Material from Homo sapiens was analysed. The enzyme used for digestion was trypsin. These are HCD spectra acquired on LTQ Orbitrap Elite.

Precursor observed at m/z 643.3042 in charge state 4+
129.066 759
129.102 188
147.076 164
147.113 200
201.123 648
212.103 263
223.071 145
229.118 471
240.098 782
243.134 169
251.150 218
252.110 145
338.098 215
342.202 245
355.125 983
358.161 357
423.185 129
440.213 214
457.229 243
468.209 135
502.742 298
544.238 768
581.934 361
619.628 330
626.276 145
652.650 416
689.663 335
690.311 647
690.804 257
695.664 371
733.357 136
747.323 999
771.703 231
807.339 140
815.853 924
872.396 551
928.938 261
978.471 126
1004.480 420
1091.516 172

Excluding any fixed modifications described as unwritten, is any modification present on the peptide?
Yes, the following: carbamidomethylation on C13 and carbamidomethylation on C21.

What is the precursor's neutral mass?
2569.188 Da = 4 × (m/z − 1.00728).

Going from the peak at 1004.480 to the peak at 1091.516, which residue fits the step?
Gap 87.036: serine (S), residue mass 87.032.

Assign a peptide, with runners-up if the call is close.
EQDLEVILHNGAC(+57.02)SPGARQGC(+57.02)MK (near certain, 99%)

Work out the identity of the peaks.
147.113 [y1]; 1004.480 [y9]; 502.742 [y9(2+)]; 1091.516 [y10]; 626.276 [y11(2+)]; 747.323 [y14(2+)]; 815.853 [y15(2+)]; 544.238 [y15(3+)]; 872.396 [y16(2+)]; 581.934 [y16(3+)]; 928.938 [y17(2+)]; 619.628 [y17(3+)]; 978.471 [y18(2+)]; 652.650 [y18(3+)]; 695.664 [y19(3+)]; 733.357 [y20(3+)]; 771.703 [y21(3+)]; 129.102 [y1-H2O]; 807.339 [y15-NH3(2+)]; 240.098 [b2-H2O]; 355.125 [b3-H2O]; 468.209 [b4-H2O]; 129.066 [internal GA]; 201.123 [internal DL-CO]; 229.118 [internal DL]; 243.134 [internal LE]; 251.150 [internal LH]; 252.110 [internal HN]; 342.202 [internal LEV]; 358.161 [internal DLE]; 457.229 [internal DLEV]

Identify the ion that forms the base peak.
m/z 747.323: y14(2+), the last 14 residues (NGACSPGARQGCMK), charge 2+.